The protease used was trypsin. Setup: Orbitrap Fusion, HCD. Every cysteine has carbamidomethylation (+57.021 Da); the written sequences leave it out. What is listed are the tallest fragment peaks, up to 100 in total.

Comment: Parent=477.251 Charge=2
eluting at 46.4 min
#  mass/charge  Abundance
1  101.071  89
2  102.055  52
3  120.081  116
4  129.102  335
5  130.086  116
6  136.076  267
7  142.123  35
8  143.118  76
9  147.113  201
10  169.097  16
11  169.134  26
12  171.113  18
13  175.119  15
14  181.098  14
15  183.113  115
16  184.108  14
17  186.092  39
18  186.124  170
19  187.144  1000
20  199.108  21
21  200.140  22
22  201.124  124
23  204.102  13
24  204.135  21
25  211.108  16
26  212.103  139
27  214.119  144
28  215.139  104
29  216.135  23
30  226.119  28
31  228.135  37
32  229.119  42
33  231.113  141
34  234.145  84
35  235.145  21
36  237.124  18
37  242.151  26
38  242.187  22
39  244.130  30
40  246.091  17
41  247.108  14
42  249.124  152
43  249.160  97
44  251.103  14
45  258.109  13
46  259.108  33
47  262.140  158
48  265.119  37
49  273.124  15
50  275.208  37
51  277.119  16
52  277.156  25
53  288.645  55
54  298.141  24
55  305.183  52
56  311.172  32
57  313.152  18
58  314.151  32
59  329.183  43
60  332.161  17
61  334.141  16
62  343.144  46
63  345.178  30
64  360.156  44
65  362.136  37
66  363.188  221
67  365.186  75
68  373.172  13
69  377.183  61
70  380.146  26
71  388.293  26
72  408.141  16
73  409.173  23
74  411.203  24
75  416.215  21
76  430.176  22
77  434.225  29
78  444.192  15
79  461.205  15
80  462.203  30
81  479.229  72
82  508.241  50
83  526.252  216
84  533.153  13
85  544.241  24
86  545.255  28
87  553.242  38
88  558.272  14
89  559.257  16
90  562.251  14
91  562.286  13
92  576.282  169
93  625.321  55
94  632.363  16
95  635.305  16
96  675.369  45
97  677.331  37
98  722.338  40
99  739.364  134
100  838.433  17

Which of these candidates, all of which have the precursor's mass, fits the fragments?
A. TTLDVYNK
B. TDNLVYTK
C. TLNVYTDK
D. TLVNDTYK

Choice C, TLNVYTDK. b and y ions matched: 1 for A, 1 for B, 8 for C and 4 for D.

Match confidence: 99%
Peak assignments: 147.113 y1; 262.140 y2; 363.188 y3; 526.252 y4; 625.321 y5; 739.364 y6; 215.139 b2; 329.183 b3; 129.102 y1-18; 130.086 y1-17; 244.130 y2-18; 345.178 y3-18; 508.241 y4-18; 722.338 y6-17; 311.172 b3-18; 187.144 a2; 186.124 int. NV-28; 200.140 int. LN-28; 214.119 int. NV; 228.135 int. LN; 237.124 int. YT-28; 247.108 int. YT-18; 265.119 int. YT; 362.136 int. YTD-18; 377.183 int. NVY; 380.146 int. YTD; 136.076 Y immonium